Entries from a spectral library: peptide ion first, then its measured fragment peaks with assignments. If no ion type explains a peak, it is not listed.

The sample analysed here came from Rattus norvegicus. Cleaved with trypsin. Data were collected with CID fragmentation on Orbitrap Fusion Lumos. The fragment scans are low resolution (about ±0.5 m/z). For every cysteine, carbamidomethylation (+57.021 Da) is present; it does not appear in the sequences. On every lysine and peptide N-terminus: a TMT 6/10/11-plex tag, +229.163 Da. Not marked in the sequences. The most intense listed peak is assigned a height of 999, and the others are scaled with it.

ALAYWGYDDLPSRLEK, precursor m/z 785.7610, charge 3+
376.3 62 y1
536.4 999 y7 2+
593.9 335 y8 2+
618.4 77 y3
648.3 82 b4
757.6 64 y4-NH3
761.3 107 y11 2+
854.5 77 y12 2+
936.1 135 y13 2+
941.6 102 y6-NH3
971.4 160 y14 2+
990.5 96 b15 2+
1028.2 134 y15 2+
1169.6 167 b8
1284.6 380 b9
Estimated confidence: 0.99

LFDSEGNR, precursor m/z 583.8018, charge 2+
343.2 94 b1
346.2 207 y3
545.3 55 y5-NH3
562.2 841 y5
563.1 72 y5 isotope
574.8 429 p-H2O 2+
605.4 999 b3
692.4 100 b4
821.4 282 b5
824.4 139 y7
878.4 64 b6
992.4 110 b7
Estimated confidence: 0.99

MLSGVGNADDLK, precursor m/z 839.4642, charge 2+
361.2 169 b1
376.3 109 y1
474.4 191 b2
489.3 585 y2
533.3 200 a3
561.2 999 b3
604.3 320 y3
618.3 138 b4
717.5 245 b5
756.4 107 b6-H2O
790.5 134 y5
830.6 490 p-H2O 2+
961.5 506 y7
1074.6 464 b9
1117.6 179 y9
1189.6 596 b10
1204.7 210 y10
1302.7 108 b11
1317.8 203 y11
Estimated confidence: 0.99

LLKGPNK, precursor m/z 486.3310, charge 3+
315.2 133 a1
343.2 317 b1
376.3 116 y1
407.3 551 b3 2+
435.9 380 b4 2+
456.3 249 b2
480.6 469 p-H2O 3+
501.3 438 y5 2+
541.6 293 b6 2+
558.0 999 y6 2+
587.4 154 y3
644.4 431 y4
645.4 84 y4 isotope
Estimated confidence: 0.99